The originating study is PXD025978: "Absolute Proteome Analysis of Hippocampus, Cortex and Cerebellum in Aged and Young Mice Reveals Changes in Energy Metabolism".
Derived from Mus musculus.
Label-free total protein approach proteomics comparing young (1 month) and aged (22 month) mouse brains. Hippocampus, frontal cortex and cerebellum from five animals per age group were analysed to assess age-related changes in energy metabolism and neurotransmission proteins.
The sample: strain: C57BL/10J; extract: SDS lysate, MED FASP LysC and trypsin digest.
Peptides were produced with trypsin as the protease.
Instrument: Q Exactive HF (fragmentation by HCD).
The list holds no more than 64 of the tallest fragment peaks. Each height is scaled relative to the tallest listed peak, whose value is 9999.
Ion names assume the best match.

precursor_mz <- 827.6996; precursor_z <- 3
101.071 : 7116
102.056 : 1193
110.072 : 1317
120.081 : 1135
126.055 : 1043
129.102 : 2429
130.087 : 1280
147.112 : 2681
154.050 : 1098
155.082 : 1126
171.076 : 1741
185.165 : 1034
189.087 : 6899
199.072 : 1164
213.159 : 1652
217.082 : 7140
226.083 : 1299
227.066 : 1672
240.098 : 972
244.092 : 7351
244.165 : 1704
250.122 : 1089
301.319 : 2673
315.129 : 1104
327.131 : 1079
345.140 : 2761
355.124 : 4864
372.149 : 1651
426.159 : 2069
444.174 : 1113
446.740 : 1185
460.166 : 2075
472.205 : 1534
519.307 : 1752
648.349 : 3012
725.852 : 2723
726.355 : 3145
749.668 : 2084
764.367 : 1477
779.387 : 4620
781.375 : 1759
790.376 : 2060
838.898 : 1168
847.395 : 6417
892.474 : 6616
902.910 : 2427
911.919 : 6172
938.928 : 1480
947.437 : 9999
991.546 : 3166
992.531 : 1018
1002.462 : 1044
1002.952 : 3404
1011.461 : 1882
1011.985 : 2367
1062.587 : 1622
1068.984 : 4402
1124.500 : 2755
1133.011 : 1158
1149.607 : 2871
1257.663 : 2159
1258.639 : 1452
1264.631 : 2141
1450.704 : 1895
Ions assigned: 147.112 y1 +K, 250.122 y2 +C, 519.307 y4 +RL, 648.349 y5 +E, 779.387 y6 +M, 892.474 y7 +L, 446.740 y7 2+, 991.546 y8 +V, 1062.587 y9 +A, 1149.607 y10 +S, 1264.631 y11 +D, 1450.704 y13 +GE, 725.852 y13 2+, 790.376 y14 2+ +E, 847.395 y15 2+ +N, 911.919 y16 2+ +E, 947.437 y17 2+ +A, 1011.461 y18 2+ +Q, 1068.984 y19 2+ +D, 1133.011 y20 2+ +Q, 217.082 b2 +SE, 345.140 b3 +Q, 460.166 b4 +D, 129.102 y1-H2O, 130.087 y1-NH3, 781.375 y14-H2O 2+, 902.910 y16-H2O 2+, 938.928 y17-NH3 2+, 1002.462 y18-H2O 2+, 1002.952 y18-NH3 2+, 1124.500 y20-NH3 2+, 199.072 b2-H2O, 327.131 b3-H2O, 189.087 a2, 185.165 internal-VL-CO, 213.159 internal-VL, 244.092 internal-QD, 315.129 internal-DQA, 372.149 internal-QDQ, 444.174 internal-DQAE, 101.071 imm Q, 102.056 imm E, 726.355 y13 2+ iso1
Best hit: SEQDQAENEGEDSAVLMERLCK
Probability correct: 0.99
Modified residues: none | Formula: C98H161N29O42S2 | Monoisotopic mass: 2480.0795 Da | Precursor mass error: -1.0 ppm | Backbone bonds with an ion: 18 of 21 | Neutral mass: 2480.077 Da | Order taken from the database: S1-E2, G10-E11, R19-L20